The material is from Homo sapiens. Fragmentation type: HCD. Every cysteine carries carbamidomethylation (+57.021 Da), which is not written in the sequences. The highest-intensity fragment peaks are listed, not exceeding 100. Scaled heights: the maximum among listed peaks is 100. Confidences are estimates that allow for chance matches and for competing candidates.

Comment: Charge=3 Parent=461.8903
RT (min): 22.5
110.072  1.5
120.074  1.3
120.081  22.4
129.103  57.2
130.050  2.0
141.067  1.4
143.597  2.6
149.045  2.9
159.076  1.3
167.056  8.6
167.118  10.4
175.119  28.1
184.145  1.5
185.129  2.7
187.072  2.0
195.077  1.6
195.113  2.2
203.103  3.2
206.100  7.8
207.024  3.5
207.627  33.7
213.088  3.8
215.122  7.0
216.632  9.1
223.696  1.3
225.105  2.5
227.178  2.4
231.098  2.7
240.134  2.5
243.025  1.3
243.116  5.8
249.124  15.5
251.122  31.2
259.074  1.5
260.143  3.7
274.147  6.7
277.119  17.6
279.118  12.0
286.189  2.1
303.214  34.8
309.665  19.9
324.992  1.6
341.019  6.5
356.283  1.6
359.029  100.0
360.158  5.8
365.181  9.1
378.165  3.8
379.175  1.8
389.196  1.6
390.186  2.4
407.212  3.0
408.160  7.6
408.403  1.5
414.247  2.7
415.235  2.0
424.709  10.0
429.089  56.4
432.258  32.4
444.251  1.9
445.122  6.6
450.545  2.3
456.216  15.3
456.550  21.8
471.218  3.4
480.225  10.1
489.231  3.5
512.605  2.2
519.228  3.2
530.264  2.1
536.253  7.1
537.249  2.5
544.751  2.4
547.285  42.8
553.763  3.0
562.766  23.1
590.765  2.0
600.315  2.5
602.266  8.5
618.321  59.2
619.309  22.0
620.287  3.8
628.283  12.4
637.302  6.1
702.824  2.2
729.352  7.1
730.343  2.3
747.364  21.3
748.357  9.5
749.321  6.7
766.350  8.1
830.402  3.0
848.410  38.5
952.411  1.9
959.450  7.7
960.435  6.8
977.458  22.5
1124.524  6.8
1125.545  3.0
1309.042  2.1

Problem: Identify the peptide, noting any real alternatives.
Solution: KMFETEADEKR
ID confidence: very high, 99%

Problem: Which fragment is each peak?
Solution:
618.321: y5
547.285: y4
848.410: y7
303.214: y2
207.627: y3-H2O++
432.258: y3
251.122: internal-MF-CO
175.119: y1
562.766: y9++
977.458: y8
120.081: immonium F
456.550: parent-NH3+++ isotope
747.364: y6
309.665: y5++
277.119: internal-FE
249.124: internal-FE-CO
456.216: parent-NH3+++
628.283: y10++
279.118: internal-MF
480.225: y8-H2O++
424.709: y7++
216.632: y3++
365.181: y6-H2O++
766.350: b6
959.450: y8-H2O
408.160: internal-MFE
729.352: y6-H2O
536.253: b4
1124.524: y9
960.435: y8-NH3
749.321: b6-NH3
274.147: y4++
637.302: b5
360.158: internal-FET-H2O
243.116: b2-NH3
378.165: internal-FET
213.088: internal-ET-H2O
260.143: b2
489.231: y8++
203.103: internal-ET-CO
519.228: b4-NH3
553.763: y9-H2O++
830.402: y7-H2O
407.212: b3
414.247: y3-H2O
231.098: internal-ET
143.597: y2-NH3++
600.315: y5-H2O
390.186: b3-NH3
730.343: y6-NH3
286.189: y2-NH3
530.264: y4-NH3
187.072: internal-AD
415.235: y3-NH3
952.411: b8
159.076: internal-AD-CO

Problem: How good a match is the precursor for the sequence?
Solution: The m/z should be 461.8906 in theory, so the error is -0.7 ppm.